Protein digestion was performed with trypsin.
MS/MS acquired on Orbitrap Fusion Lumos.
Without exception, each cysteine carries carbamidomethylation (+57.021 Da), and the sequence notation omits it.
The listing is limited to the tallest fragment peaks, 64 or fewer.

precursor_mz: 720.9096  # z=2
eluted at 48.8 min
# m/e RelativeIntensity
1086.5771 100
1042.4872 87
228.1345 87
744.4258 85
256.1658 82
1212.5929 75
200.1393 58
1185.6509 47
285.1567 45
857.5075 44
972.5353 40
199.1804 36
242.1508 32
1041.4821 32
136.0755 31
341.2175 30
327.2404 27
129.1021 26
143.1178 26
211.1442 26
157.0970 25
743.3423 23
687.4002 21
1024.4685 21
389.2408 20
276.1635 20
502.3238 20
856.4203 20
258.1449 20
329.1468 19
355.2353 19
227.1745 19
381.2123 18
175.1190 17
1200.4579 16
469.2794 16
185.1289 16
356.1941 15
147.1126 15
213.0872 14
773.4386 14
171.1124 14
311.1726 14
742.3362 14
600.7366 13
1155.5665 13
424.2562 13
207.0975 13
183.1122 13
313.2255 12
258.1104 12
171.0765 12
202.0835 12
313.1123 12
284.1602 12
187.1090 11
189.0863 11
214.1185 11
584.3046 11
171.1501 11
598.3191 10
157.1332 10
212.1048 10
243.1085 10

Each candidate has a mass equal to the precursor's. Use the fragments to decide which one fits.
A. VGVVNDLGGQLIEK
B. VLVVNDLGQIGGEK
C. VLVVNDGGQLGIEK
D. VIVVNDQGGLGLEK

Answer: A

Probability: 99%
What each peak is: a2 at 129.1021, y1 at 147.1126, b2 at 157.0970, internal-LGG at 228.1345, internal-GGQ at 243.1085, b3 at 256.1658, y2-H2O at 258.1449, a4 at 327.2404, internal-VND at 329.1468, b4 at 355.2353, internal-LGGQ at 356.1941, y3 at 389.2408, b5 at 469.2794, y4 at 502.3238, b6 at 584.3046, y6 at 687.4002, y7 at 744.4258, y8 at 857.5075, y9 at 972.5353, y10 at 1086.5771, y11 at 1185.6509